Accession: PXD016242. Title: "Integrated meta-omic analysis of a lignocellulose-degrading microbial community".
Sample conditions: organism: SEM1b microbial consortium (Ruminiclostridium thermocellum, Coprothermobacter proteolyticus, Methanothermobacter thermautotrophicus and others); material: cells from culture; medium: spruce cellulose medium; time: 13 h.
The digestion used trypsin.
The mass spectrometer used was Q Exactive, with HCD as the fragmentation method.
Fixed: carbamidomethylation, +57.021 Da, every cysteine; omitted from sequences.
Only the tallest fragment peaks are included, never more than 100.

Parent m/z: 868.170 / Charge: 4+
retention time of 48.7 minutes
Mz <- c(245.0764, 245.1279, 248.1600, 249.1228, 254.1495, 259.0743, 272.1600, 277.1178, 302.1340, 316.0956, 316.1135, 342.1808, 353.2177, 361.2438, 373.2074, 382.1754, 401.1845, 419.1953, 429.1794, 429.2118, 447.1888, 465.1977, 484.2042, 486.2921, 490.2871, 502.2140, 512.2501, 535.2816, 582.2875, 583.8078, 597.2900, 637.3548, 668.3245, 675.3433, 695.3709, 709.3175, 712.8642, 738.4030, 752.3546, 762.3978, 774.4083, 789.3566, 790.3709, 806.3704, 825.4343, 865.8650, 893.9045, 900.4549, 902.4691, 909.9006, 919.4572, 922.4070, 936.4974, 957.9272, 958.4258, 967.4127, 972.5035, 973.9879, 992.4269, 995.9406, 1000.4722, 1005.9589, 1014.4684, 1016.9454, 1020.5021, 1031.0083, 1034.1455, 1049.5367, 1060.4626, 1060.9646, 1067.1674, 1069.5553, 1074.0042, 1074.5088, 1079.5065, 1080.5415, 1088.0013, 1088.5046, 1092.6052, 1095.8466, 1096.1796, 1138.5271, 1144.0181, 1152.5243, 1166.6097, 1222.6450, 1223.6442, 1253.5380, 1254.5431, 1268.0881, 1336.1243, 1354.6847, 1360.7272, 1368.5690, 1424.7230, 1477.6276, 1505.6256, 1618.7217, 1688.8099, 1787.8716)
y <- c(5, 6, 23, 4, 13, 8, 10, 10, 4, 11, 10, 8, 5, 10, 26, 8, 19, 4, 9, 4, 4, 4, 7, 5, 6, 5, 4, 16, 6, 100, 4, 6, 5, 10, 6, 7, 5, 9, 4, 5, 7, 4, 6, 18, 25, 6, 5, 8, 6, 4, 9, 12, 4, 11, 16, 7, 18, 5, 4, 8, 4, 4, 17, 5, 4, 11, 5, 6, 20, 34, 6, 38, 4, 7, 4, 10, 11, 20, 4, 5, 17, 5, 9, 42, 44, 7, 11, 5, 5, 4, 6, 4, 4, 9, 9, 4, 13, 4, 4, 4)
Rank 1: ALSVDEALHDNFSDRDELFEPPFSTFEITK (confidence 0.99)
PTMs: none
Elemental formula: C156H229N37O53
Theoretical neutral mass: 3468.6361 Da
Share of listed intensity explained: 54%
Cleavages seen: 15 of 29
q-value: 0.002
From protein: Succinyl-diaminopimelate desuccinylase (COPRO5265_0246, B5Y767)
Location: 232-261
Species: Coprothermobacter proteolyticus
Termini: one end was not made by the enzyme
Order taken from the database: A1-L2, V4-L8, H9-E17, T29-K30
Peak annotations:
m/z 245.0764: internal DE
m/z 245.1279: internal PF
m/z 248.1600: y2
m/z 249.1228: internal TF
m/z 254.1495: b3-18
m/z 272.1600: b3
m/z 277.1178: internal FE
m/z 302.1340: internal SVD
m/z 316.1135: internal DEA
m/z 342.1808: internal PPF
m/z 353.2177: b4-18
m/z 361.2438: y3
m/z 429.2118: internal PPFS
m/z 465.1977: internal STFE
m/z 490.2871: y4
m/z 535.2816: y9^2
m/z 583.8078: y10^2
m/z 597.2900: b6-18
m/z 637.3548: y5
m/z 668.3245: b7-18
m/z 709.3175: internal PFSTFE
m/z 712.8642: y12-18^2
m/z 738.4030: y6
m/z 825.4343: y7
m/z 957.9272: b17^2
m/z 958.4258: b17^2 M+1
m/z 972.5035: y8
m/z 1005.9589: b18-17^2
m/z 1014.4684: b18^2
m/z 1069.5553: y9
m/z 1088.0013: b19^2
m/z 1088.5046: b19^2 M+1
m/z 1095.8466: y28^3
m/z 1096.1796: y28^3 M+1
m/z 1144.0181: b20-17^2
m/z 1152.5243: b20^2
m/z 1166.6097: y10
m/z 1336.1243: y22^2